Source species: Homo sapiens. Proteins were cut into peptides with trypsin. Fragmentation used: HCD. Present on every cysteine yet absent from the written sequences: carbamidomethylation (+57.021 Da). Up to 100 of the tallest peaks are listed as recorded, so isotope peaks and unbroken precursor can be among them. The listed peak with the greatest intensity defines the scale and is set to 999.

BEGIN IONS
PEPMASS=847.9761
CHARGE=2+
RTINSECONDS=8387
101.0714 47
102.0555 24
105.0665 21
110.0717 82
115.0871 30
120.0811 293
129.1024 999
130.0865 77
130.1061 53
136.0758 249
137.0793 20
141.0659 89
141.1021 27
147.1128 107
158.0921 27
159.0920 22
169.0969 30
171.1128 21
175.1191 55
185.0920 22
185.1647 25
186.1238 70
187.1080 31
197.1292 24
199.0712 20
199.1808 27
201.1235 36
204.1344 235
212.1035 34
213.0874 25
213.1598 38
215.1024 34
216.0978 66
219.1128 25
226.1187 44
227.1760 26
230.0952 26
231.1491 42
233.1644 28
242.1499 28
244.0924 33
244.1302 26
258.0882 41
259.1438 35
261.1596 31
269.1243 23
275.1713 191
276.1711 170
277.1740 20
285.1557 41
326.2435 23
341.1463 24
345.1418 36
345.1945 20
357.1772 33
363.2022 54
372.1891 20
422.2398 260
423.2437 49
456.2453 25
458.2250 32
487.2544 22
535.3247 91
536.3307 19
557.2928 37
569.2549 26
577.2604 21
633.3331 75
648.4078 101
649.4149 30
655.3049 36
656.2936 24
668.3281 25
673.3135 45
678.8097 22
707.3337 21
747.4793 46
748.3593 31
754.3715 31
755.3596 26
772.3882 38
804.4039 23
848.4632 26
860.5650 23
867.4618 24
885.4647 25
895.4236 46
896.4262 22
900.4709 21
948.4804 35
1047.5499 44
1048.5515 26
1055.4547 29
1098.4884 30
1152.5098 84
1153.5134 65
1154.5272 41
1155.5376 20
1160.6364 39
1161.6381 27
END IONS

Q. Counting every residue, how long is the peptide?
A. 15 residues long.

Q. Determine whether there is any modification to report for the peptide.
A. No, none.

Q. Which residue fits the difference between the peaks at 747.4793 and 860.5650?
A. Taking the difference yields 113.0857, in agreement with leucine or isoleucine (L/I), residue mass 113.0841.

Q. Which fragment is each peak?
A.
  101.0714 imm Q
  120.0811 imm F
  129.1024 y(1)-H2O
  130.0865 y(1)-NH3
  130.1061 y(1)-H2O isotope
  147.1128 y(1)
  186.1238 y(2)-H2O
  187.1080 y(2)-NH3
  204.1344 y(2)
  259.1438 b(2)-NH3
  275.1713 y(3)
  276.1711 b(2)
  277.1740 b(2) isotope
  326.2435 int(LVL)
  345.1418 int(QTD)
  345.1945 b(3)-H2O
  357.1772 int(DQL)
  363.2022 b(3)
  422.2398 y(4)
  423.2437 y(4) isotope
  456.2453 int(DQLV)
  458.2250 int(TDQL)
  535.3247 y(5)
  536.3307 y(5) isotope
  648.4078 y(6)
  649.4149 y(6) isotope
  707.3337 b(6)
  747.4793 y(7)
  860.5650 y(8)
  948.4804 b(8)
  1047.5499 b(9)
  1048.5515 b(9) isotope
  1160.6364 b(10)
  1161.6381 b(10) isotope

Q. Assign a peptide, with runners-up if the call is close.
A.
1. FKSQTDQLVLIFAGK - 99%

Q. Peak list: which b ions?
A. b2, b3, b6, b8, b9 and b10.

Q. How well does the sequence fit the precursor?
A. The calculated m/z is 847.9774, so the error is -1.6 ppm.